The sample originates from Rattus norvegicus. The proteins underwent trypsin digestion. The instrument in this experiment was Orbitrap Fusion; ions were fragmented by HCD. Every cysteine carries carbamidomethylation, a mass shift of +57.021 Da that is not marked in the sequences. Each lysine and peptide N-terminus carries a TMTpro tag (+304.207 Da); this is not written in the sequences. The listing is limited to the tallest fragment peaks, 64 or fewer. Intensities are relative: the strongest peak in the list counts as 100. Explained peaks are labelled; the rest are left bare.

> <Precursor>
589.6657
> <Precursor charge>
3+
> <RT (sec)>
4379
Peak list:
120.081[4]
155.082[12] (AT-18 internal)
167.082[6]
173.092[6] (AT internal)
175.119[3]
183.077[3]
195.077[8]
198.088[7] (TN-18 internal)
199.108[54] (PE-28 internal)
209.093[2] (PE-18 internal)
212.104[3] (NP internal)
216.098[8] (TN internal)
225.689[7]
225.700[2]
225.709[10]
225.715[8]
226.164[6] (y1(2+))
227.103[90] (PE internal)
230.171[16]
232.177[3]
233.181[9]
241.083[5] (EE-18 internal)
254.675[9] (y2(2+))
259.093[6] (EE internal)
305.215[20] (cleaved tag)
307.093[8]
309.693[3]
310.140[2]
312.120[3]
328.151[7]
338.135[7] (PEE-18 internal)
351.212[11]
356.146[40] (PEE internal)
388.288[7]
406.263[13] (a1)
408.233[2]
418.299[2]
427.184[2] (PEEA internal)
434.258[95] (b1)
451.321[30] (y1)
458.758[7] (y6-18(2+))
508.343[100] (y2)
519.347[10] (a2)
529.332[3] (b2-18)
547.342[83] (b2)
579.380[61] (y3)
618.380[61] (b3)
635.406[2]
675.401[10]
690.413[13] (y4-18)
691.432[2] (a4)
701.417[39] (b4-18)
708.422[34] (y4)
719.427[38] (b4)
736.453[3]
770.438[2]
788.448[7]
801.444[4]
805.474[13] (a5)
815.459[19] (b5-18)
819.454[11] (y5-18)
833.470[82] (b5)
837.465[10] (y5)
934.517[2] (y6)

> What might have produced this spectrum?
EIATNPEEAGK (0.99)

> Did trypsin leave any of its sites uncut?
None were missed.

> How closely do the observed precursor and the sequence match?
The mass error is +2.6 ppm, as the calculated m/z is 589.6642.

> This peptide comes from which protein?
Rho GTPase activating protein 25 (Arhgap25, A0A8I6A5M6), residues 101 to 111.

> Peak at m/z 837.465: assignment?
m/z 837.465, ion y5, the last 5 residues (EEAGK), charge 1+.